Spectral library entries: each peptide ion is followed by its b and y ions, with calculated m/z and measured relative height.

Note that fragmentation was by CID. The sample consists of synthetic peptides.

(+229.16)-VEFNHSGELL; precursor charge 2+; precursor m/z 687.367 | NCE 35
329.239|0.010 b1
428.729|0.060 b5^2
458.281|0.030 b2
472.245|0.120 b6^2
500.756|0.040 b7^2
518.282|0.010 y5
565.277|1.000 b8^2
605.350|0.010 b3
621.819|0.920 b9^2
655.341|0.040 y6
719.393|0.060 b4
856.451|0.120 b5
916.452|0.010 y8
943.484|0.020 b6

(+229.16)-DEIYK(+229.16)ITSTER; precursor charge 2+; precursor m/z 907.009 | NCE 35
345.197|0.100 b1
474.240|0.150 b2
492.241|0.050 y4
532.319|0.010 y7^2
554.326|0.050 b5^2
587.324|0.090 b3
593.289|0.070 y5
610.868|0.050 b6^2
613.851|0.040 y8^2
661.392|0.080 b7^2
670.393|0.170 y9^2
704.908|0.040 b8^2
706.373|0.090 y6
734.914|1.000 y10^2
750.387|0.080 b4
755.432|0.030 b9^2
819.953|0.160 b10^2
1063.631|0.070 y7
1107.645|0.120 b5
1220.729|0.070 b6
1226.694|0.120 y8
1321.777|0.030 b7
1339.778|0.090 y9
1408.809|0.020 b8
1468.821|0.080 y10
1509.856|0.010 b9
1638.899|0.140 b10

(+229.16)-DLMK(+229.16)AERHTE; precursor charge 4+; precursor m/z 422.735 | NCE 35
148.060|0.100 y1
248.121|0.060 y6^3
249.108|0.120 y2
271.638|0.040 y4^2
336.159|0.010 y5^2
345.197|0.340 b1
367.207|0.020 y7^3
371.678|0.070 y6^2
386.167|0.620 y3
434.925|0.110 b7^3
448.582|0.340 y9^3
458.281|0.240 b2
473.793|0.310 b4^2
480.611|1.000 b8^3
509.312|0.140 b5^2
514.294|0.390 b9^3
542.268|0.060 y4
550.307|0.150 y7^2
573.833|0.190 b6^2
589.322|0.020 b3
651.884|0.110 b7^2
671.311|0.030 y5
672.369|0.010 y9^2
742.348|0.030 y6

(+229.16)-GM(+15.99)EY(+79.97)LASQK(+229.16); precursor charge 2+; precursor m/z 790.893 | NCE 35
287.192|0.260 b1
331.705|0.020 y4^2
376.276|0.900 y1
388.247|0.010 y5^2
434.227|0.180 b2
504.334|0.570 y2
563.270|0.340 b3
574.284|0.040 y7^2
591.366|1.000 y3
647.801|0.010 y8^2
662.403|0.690 y4
775.488|0.520 y5
806.299|0.140 b4
919.383|0.330 b5
990.421|0.650 b6
1018.517|0.610 y6
1077.453|0.140 b7
1147.560|0.160 y7
1205.511|0.450 b8
1294.595|0.130 y8